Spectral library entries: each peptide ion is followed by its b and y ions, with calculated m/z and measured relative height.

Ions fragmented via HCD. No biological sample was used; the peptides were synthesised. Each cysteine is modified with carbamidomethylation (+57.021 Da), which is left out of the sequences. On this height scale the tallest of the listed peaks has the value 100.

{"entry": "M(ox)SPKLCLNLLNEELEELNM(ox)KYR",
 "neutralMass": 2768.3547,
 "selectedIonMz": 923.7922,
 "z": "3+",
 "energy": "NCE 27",
 "ions": [[175.119, 14, "y1"], [235.075, 14, "b2"], [338.182, 29, "y2"], [480.736, 29, "b8(2+)"], [537.278, 43, "b9(2+)"], [606.308, 29, "y9(2+)"], [715.363, 29, "b12(2+)"], [727.356, 29, "y5"], [779.884, 29, "b13(2+)"], [792.372, 14, "y12(2+)"], [840.440, 43, "y6"], [846.421, 100, "b7"], [905.456, 14, "y14(2+)"], [960.464, 29, "b8"], [969.482, 29, "y7"], [1073.548, 29, "b9"], [1098.525, 43, "y8"], [1099.035, 29, "y17(2+)"], [1155.577, 29, "y18(2+)"], [1186.632, 29, "b10"], [1268.151, 29, "y20(2+)"], [1583.737, 14, "y12"]]}

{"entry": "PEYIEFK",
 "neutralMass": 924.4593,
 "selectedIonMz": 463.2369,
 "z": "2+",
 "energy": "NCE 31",
 "ions": [[147.113, 48, "y1"], [227.103, 81, "b2"], [294.181, 100, "y2"], [390.166, 49, "b3"], [423.224, 30, "y3"], [503.250, 13, "b4"], [536.308, 20, "y4"], [632.293, 13, "b5"], [699.371, 81, "y5"], [779.361, 1, "b6"], [828.414, 72, "y6"]]}

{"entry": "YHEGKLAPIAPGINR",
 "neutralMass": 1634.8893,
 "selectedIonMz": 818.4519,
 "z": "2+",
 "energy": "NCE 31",
 "ions": [[175.119, 8, "y1"], [289.162, 2, "y2"], [301.130, 62, "b2"], [430.172, 40, "b3"], [459.267, 1, "y4"], [487.194, 8, "b4"], [556.320, 23, "y5"], [603.870, 1, "y12(2+)"], [615.289, 18, "b5"], [627.357, 11, "y6"], [668.391, 8, "y13(2+)"], [728.373, 19, "b6"], [736.920, 21, "y14(2+)"], [740.441, 2, "y7"], [799.410, 42, "b7"], [837.494, 100, "y8"], [896.462, 2, "b8"], [908.531, 58, "y9"], [1009.547, 4, "b9"], [1021.615, 48, "y10"], [1080.584, 7, "b10"], [1149.710, 7, "y11"], [1206.732, 33, "y12"], [1335.774, 33, "y13"]]}